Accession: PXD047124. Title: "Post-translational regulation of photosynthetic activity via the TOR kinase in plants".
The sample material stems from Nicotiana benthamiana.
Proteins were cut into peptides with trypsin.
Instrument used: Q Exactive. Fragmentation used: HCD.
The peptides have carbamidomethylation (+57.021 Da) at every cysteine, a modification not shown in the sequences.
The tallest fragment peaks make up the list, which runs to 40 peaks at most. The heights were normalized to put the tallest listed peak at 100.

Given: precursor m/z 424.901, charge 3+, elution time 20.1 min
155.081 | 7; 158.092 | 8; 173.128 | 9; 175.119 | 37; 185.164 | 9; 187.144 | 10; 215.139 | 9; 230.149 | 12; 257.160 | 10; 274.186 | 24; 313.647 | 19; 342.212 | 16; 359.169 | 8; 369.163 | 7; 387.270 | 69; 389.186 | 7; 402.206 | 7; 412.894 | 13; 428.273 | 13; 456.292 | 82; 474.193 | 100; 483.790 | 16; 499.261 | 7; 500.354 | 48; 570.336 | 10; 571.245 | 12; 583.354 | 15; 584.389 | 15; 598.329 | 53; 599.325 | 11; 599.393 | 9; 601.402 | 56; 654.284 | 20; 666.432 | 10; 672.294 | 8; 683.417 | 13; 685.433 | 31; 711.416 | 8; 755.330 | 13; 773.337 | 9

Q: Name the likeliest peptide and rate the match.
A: SRDDPTTLLVR
ID confidence: almost certain, 99%
Runners-up: none in contention

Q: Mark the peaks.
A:
175.12  y1
274.19  y2
387.27  y3
500.35  y4
601.40  y5
359.17  b3
474.19  b4
571.25  b5
672.29  b6
773.34  b7
158.09  y1-NH3
257.16  y2-NH3
654.28  b6-H2O
755.33  b7-H2O
187.14  internal-TL-CO
215.14  internal-TL
Probably mixed in: VLRDNIQGITKPAIR/4 at m/z 424.26, with y4 456.29, y5 584.39, b5 598.33, y6 685.43, b6 711.42